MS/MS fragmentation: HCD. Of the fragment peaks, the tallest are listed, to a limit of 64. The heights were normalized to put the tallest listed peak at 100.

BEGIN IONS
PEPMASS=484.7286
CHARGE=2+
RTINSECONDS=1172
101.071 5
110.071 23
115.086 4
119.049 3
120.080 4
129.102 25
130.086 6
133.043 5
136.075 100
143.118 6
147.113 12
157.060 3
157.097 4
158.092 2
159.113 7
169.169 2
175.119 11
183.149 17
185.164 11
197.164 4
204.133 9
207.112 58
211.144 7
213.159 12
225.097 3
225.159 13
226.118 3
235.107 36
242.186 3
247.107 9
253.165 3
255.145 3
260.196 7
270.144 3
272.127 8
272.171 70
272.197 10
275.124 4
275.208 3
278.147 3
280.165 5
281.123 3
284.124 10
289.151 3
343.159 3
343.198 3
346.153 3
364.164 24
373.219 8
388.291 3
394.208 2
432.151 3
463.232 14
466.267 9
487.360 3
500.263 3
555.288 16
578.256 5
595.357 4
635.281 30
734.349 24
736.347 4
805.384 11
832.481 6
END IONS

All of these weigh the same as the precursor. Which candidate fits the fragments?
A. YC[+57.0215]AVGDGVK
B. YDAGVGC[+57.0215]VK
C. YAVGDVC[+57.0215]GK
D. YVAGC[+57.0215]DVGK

Best fit: C
Matching the b and y ions to the spectrum gives 2 for A, 3 for B, 9 for C and 5 for D.

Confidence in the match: 99%
Annotation:
| m/z | ion |
|---|---|
| 129.102 | y1-H2O |
| 130.086 | y1-NH3 |
| 133.043 | imm C(cam) |
| 136.075 | imm Y |
| 147.113 | y1 |
| 157.097 | int(VG) |
| 204.133 | y2 |
| 207.112 | a2 |
| 235.107 | b2 |
| 281.123 | y5-NH3^2 |
| 343.159 | int(AVGD) |
| 346.153 | y3-H2O |
| 364.164 | y3 |
| 432.151 | int(GDVC[+57.0215]) |
| 463.232 | y4 |
| 578.256 | y5 |
| 635.281 | y6 |
| 734.349 | y7 |
| 805.384 | y8 |